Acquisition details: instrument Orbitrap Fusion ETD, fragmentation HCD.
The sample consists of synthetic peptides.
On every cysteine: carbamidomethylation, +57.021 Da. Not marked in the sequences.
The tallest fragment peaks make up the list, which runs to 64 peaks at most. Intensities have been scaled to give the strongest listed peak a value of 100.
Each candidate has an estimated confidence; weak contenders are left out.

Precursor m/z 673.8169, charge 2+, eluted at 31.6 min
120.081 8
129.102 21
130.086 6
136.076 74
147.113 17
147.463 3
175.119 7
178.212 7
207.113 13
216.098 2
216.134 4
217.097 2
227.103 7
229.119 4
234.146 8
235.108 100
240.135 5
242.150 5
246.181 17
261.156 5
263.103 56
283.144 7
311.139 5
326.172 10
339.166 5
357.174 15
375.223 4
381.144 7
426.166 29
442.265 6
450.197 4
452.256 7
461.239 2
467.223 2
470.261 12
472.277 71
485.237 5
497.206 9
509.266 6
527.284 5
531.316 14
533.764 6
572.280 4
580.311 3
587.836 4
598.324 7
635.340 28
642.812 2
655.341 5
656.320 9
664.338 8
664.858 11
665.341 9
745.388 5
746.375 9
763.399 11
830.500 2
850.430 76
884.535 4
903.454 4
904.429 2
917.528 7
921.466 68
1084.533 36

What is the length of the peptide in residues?
Number of residues: 11.

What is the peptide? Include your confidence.
DFYASQYPEVK - very high

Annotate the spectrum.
{"235.108": "a2", "850.430": "y7", "136.076": "immonium Y", "472.277": "y4", "921.466": "y8", "263.103": "b2", "1084.533": "y9", "426.166": "b3", "635.340": "y5", "129.102": "y1-H2O", "147.113": "y1", "246.181": "y2", "763.399": "y6", "326.172": "int. PEV", "497.206": "b4", "746.375": "y6-NH3", "120.081": "immonium F", "283.144": "int. FY-CO", "227.103": "int. PE", "130.086": "y1-NH3", "533.764": "y9-H2O++", "311.139": "int. FY", "745.388": "y6-H2O", "229.119": "int. EV", "375.223": "y3", "450.197": "int. YASQ", "903.454": "y8-H2O", "461.239": "y8++", "216.098": "int. SQ"}